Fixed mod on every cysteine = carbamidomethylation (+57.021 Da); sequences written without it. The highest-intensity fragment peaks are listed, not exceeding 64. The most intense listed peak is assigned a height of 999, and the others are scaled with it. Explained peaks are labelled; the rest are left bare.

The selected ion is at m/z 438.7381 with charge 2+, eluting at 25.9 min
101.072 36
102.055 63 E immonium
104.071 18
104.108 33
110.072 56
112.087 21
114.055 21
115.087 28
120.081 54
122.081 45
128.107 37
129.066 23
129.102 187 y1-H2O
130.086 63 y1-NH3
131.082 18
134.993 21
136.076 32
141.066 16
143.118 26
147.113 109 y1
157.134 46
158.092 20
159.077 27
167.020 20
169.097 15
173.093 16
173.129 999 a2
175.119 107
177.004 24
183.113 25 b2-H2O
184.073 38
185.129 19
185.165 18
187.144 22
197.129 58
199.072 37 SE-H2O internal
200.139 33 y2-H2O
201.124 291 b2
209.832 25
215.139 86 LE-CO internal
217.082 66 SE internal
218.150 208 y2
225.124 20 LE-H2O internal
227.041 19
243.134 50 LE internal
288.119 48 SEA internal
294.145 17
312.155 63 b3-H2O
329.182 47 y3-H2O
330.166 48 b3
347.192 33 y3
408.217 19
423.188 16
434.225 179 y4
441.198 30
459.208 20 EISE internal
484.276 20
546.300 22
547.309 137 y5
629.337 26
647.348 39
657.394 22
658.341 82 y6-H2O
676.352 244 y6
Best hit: SLEISEAK
Assignment confidence: confident, 99%
Chemical formula: C37H65N9O15
Calculated mass: 875.4600 Da
Error: +1.9 ppm
Share of listed intensity explained: 73%
Bond coverage: 6 of 7
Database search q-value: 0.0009
Taxon: Macrostomum lignano

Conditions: Sample origin: Macrostomum lignano. Sample conditions: strain: DV1. Digestion of the proteins employed trypsin. The spectra come from Q Exactive, and fragmentation was by HCD.